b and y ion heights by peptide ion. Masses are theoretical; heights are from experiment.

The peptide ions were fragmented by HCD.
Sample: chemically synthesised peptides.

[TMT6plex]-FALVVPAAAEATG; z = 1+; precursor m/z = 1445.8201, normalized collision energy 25
377.2386=20 (b1)
448.2757=40 (b2)
561.3598=110 (b3)
660.4282=350 (b4)
687.3308=140 (y8)
759.4966=1000 (b5)
786.3992=40 (y9)
927.5865=70 (b7)
998.6236=90 (b8)
1069.6608=70 (b9)
1198.7034=90 (b10)
1269.7405=80 (b11)
1370.7881=60 (b12)

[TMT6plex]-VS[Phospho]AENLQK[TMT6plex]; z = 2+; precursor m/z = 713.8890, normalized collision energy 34
329.2386=980 (b1)
376.2757=1000 (y1)
496.2370=150 (b2)
504.3343=550 (y2)
567.2741=50 (b3)
617.4184=300 (y3)
696.3167=130 (b4)
731.4613=450 (y4)
810.3596=110 (b5)
860.5039=250 (y5)
923.4437=60 (b6)
931.5410=550 (y6)
1051.5022=70 (b7)
1098.5394=40 (y7)

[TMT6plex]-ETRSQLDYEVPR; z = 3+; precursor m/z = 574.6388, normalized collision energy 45
175.1190=420 (y1)
272.1717=380 (y2)
308.6844=100 (b3²⁺)
352.2004=30 (b4²⁺)
359.2128=200 (b1)
371.2401=290 (y3)
416.2297=100 (b5²⁺)
460.2605=100 (b2)
472.7718=50 (b6²⁺)
500.2827=120 (y4)
530.2852=1000 (b7²⁺)
611.8169=120 (b8²⁺)
616.3616=10 (b3)
663.3461=480 (y5)
676.3382=170 (b9²⁺)
682.3519=60 (y11²⁺)
703.3936=110 (b4)
778.3730=200 (y6)
831.4522=30 (b5)
891.4570=80 (y7)
1019.5156=30 (y8)
1059.5632=90 (b7)
1106.5476=70 (y9)
1222.6266=10 (b8)
1351.6691=20 (b9)

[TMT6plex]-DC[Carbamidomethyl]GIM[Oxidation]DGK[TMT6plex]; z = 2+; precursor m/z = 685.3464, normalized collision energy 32
345.1971=230 (b1)
376.2757=30 (y1)
433.2972=1000 (y2)
505.2278=70 (b2)
513.2515=20 (y7²⁺)
548.3242=100 (y3)
562.2493=50 (b3)
675.3333=160 (b4)
695.3596=70 (y4)
808.4436=20 (y5)
822.3687=30 (b5)
865.4651=40 (y6)
937.3957=360 (b6)
1025.4957=100 (y7)

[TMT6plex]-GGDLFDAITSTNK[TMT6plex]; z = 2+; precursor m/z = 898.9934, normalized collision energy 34
287.1917=70 (b1)
344.2131=60 (b2)
376.2757=310 (y1)
459.2401=1000 (b3)
490.3187=190 (y2)
572.3242=210 (b4)
591.3663=140 (y3)
678.3984=240 (y4)
719.3926=140 (b5)
779.4460=390 (y5)
834.4195=840 (b6)
892.5301=150 (y6)
905.4566=320 (b7)
963.5672=460 (y7)
1018.5406=220 (b8)
1078.5941=120 (y8)
1119.5884=70 (b9)
1206.6204=30 (b10)
1225.6626=100 (y9)
1307.6681=10 (b11)
1338.7467=150 (y10)
1421.7109=30 (b12)
1510.7950=20 (y12)

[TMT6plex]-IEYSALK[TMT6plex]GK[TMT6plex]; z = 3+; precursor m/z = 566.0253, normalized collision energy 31
343.2543=380 (b1)
376.2757=380 (y1)
395.7812=170 (y3²⁺)
433.2972=300 (y2)
452.3232=150 (y4²⁺)
472.2969=390 (b2)
487.8418=110 (y5²⁺)
531.3578=270 (y6²⁺)
612.8895=630 (y7²⁺)
632.3893=270 (b7²⁺)
635.3602=130 (b3)
677.4108=1000 (y8²⁺)
722.3922=100 (b4)
790.5551=80 (y3)
793.4293=150 (b5)
906.5134=80 (b6)

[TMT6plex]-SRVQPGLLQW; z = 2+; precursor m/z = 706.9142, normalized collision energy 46
205.0972=183 (y1)
317.2022=98 (b1)
333.1557=24 (y2)
399.2452=134 (b5²⁺)
427.7559=1000 (b6²⁺)
473.3033=256 (b2)
484.2979=305 (b7²⁺)
540.8400=49 (b8²⁺)
572.3718=317 (b3)
700.4304=219 (b4)
713.3981=24 (y6)
797.4831=49 (b5)
854.5046=561 (b6)
967.5886=256 (b7)
1080.6727=61 (b8)

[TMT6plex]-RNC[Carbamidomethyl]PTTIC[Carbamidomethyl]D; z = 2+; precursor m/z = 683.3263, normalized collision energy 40
134.0448=80 (y1)
294.0754=1000 (y2)
379.2025=160 (b4²⁺)
386.2713=190 (b1)
407.1595=50 (y3)
429.7263=480 (b5²⁺)
480.2502=890 (b6²⁺)
500.3142=170 (b2)
536.7922=220 (b7²⁺)
616.8075=70 (b8²⁺)
660.3449=60 (b3)
706.3076=50 (y6)
858.4453=80 (b5)
959.4930=270 (b6)
1072.5770=40 (b7)

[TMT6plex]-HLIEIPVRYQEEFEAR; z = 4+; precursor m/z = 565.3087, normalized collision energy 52
175.1190=220 (y1)
184.1182=50 (b1²⁺)
240.6602=20 (b2²⁺)
246.1561=250 (y2)
367.2291=1000 (b1)
375.1987=20 (y3)
480.3132=470 (b2)
522.2671=60 (y4)
593.3973=90 (b3)
651.3097=30 (y5)
712.3519=20 (y11²⁺)
722.4398=60 (b4)
780.3522=20 (y6)
908.4108=20 (y7)
1071.4741=30 (y8)